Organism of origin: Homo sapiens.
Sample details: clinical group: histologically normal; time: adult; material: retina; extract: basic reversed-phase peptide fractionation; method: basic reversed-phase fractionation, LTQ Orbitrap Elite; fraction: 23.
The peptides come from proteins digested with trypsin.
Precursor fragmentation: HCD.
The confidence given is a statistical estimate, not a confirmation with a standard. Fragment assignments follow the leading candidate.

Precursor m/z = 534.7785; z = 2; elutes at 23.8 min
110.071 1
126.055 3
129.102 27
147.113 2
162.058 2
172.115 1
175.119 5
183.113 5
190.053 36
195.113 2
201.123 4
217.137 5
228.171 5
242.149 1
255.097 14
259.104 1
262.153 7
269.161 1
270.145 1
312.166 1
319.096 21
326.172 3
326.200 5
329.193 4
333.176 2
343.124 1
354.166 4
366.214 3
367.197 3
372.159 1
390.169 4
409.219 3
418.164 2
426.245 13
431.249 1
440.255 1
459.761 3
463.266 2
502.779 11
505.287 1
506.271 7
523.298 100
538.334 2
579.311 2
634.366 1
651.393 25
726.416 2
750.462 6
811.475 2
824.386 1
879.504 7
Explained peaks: {"y5": 523.298, "b1": 190.053, "y6": 651.393, "b2": 319.096, "b2-64": 255.097, "y4": 426.245, "prec-64^2": 502.779, "y5^2": 262.153, "y8": 879.504, "y5-17": 506.271, "y7": 750.462, "internal-VK": 228.171, "y6^2": 326.200, "y1": 175.119, "y3": 329.193, "b3-64": 354.166, "a3": 390.169, "y4-17": 409.219, "b3": 418.164, "a1": 162.058, "internal-PP": 195.113, "b5-64": 579.311, "y8-18^2": 431.249, "y3-17": 312.166, "y6-17": 634.366, "y8^2": 440.255}
Assignment: [+42.0106]-M[+15.9949]EVKPPPGR
P(correct): 99%
Mods: acetylation on the N-terminus and oxidation on M1 | Calculated monoisotopic mass: 1067.5434 Da | Cleavages seen: 7 of 8 | From protein: Heterogeneous nuclear ribonucleoprotein A3 (HNRNPA3, P51991) | Observed mass: 1067.542 Da | Order taken from the database: P7-G8